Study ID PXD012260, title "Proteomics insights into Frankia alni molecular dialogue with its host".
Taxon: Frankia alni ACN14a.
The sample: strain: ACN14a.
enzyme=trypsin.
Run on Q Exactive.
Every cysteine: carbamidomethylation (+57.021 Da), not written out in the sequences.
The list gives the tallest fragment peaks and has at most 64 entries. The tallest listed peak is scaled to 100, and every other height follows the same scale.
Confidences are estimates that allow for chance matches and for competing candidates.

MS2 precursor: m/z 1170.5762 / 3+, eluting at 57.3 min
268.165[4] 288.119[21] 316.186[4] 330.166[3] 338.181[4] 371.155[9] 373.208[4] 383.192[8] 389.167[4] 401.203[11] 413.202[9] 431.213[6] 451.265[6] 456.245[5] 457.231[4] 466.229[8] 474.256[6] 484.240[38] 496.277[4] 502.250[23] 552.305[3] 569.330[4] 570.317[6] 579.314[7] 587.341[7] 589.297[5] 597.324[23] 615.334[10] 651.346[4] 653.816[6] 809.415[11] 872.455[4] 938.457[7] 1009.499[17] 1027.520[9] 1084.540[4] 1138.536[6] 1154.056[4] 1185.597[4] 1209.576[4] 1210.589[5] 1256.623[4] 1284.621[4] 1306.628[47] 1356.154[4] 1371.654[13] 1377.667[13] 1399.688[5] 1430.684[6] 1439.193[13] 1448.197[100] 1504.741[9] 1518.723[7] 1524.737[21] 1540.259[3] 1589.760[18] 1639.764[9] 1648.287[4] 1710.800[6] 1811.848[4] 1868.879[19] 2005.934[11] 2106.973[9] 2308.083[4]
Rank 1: TLTDALPSGSFLSLTHGTADFAPAEAESAAEIYR (99%)
Mods: none | Theoretical neutral mass: 3508.6998 Da | Share of listed intensity explained: 78% | Cleavages seen: 25 of 33 | From protein: Methyltransferase (FRAAL4035, Q0RIJ1) | Position in protein: 194-227 | Taxon: Frankia alni | Observed mass: 3508.707 Da
Fragment annotation: 288.119 is internal TDA, 316.186 is b3, 330.166 is internal LTD, 338.181 is y2, 401.203 is internal LTDA, 413.202 is b4-H2O, 431.213 is b4, 451.265 is y3, 474.256 is a5, 484.240 is b5-H2O, 502.250 is b5, 587.341 is a6, 589.297 is internal PSGSFL, 597.324 is b6-H2O, 615.334 is b6, 651.346 is y5, 653.816 is y12^2, 809.415 is y7, 938.457 is y8, 1009.499 is y9, 1138.536 is y10, 1154.056 is y22^2, 1209.576 is y11, 1210.589 is y23^2, 1306.628 is y12, 1356.154 is y26^2, 1377.667 is y13, 1439.193 is y28-H2O^2, 1448.197 is y28^2, 1504.741 is y29^2, 1524.737 is y14, 1540.259 is y30^2, 1639.764 is y15, 1648.287 is y32^2, 1710.800 is y16, 1811.848 is y17, 1868.879 is y18, 2005.934 is y19, 2106.973 is y20